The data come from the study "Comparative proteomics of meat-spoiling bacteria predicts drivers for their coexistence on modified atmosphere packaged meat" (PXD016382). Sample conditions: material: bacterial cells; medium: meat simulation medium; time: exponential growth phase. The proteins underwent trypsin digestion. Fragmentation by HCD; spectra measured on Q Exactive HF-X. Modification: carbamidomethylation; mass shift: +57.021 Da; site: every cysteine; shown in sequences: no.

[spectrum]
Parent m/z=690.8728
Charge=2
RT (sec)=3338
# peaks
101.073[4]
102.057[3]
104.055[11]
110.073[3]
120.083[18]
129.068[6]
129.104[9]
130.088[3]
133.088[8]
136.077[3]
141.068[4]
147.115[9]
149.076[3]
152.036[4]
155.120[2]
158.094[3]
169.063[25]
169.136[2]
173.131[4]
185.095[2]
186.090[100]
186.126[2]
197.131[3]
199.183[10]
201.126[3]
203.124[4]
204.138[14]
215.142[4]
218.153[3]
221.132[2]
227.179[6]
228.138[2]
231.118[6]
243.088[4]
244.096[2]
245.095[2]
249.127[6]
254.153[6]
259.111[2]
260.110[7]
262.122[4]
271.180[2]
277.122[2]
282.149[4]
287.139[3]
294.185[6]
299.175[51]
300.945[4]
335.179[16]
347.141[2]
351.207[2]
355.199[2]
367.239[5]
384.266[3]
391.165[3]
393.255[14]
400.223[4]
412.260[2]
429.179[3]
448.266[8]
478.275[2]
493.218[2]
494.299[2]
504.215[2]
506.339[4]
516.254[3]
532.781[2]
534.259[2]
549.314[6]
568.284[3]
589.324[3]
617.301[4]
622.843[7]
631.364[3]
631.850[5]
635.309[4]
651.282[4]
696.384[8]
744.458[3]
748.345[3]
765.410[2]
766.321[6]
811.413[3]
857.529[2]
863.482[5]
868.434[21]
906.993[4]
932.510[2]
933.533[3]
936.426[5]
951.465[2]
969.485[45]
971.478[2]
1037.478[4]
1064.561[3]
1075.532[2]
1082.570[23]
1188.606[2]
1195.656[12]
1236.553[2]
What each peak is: 147.115 = y1 +K | 204.138 = y2 +G | 335.179 = y3 +M | 448.266 = y4 +L | 549.314 = y5 +T | 696.384 = y6 +F | 811.413 = y7 +D | 868.434 = y8 +G | 969.485 = y9 +T | 1082.570 = y10 +L | 1195.656 = y11 +L | 186.090 = b2 +GQ | 299.175 = b3 +L | 412.260 = b4 +L | 129.104 = y1-H2O | 130.088 = y1-NH3 | 186.126 = y2-H2O | 951.465 = y9-H2O | 1064.561 = y10-H2O | 532.781 = y10-H2O++ | 589.324 = y11-H2O++ | 169.063 = b2-NH3 | 282.149 = b3-NH3 | 158.094 = a2 | 271.180 = a3 | 384.266 = a4 | 197.131 = internal LT-H2O | 199.183 = internal LL-CO | 215.142 = internal LT | 221.132 = internal FT-CO | 227.179 = internal LL | 231.118 = internal FT-H2O | 249.127 = internal FT | 101.073 = Q immonium | 104.055 = M immonium | 120.083 = F immonium
First choice: GQLLTGDFTLMGK
Match confidence: high, 99%
Mods: none
Calculated mass: 1379.7119 Da
Precursor error: +13.9 ppm
Share of listed intensity explained: 66%
Cleavages seen: 11 of 12
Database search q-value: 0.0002
Species: Carnobacterium divergens
Precursor neutral mass: 1379.731 Da
Residues the ladder does not order: G1-Q2